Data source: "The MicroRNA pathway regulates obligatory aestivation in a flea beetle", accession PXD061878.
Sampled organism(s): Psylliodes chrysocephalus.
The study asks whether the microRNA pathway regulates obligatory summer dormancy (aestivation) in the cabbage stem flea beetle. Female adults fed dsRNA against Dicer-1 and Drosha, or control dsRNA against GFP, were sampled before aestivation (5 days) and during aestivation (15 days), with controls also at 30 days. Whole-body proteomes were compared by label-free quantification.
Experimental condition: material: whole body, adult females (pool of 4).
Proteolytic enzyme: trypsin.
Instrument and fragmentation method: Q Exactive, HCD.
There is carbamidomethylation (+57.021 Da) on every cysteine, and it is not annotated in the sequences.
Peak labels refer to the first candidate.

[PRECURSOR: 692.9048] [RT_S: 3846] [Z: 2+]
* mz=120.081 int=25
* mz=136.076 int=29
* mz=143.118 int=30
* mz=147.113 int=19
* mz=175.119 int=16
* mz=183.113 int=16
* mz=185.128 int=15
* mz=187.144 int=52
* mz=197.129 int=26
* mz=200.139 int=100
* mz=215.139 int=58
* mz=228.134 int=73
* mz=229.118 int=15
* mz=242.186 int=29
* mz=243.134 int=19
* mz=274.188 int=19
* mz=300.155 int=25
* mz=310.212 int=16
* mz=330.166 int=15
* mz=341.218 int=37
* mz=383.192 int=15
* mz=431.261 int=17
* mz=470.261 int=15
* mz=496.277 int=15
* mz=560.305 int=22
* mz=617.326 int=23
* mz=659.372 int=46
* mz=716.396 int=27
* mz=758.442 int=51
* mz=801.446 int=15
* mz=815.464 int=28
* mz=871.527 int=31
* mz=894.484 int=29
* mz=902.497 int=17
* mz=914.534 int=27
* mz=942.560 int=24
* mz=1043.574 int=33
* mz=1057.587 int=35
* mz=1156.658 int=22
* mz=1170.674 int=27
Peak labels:
ion	m/z
y1	147.113
a2	187.144
b2-H2O	197.129
b2	215.139
y2-H2O	242.186
internal-LDA	300.155
b3-H2O	310.212
internal-TLD	330.166
y4	431.261
b5-H2O	496.277
y5	560.305
y6	659.372
y7	758.442
y8	871.527
y9	942.560
y10	1057.587
y11	1170.674
Leading candidate: LTLDALVVENGLK (prob. 99%)
Mods: none
Explained intensity: 44%
Bond coverage: 9 of 12
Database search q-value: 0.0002
From protein: Apolipophorin (PSYICH_LOCUS3168, A0A9P0CET2)
Taxon: Psylliodes chrysocephalus
Residues whose order the peaks leave open: L1-T2, N10-L12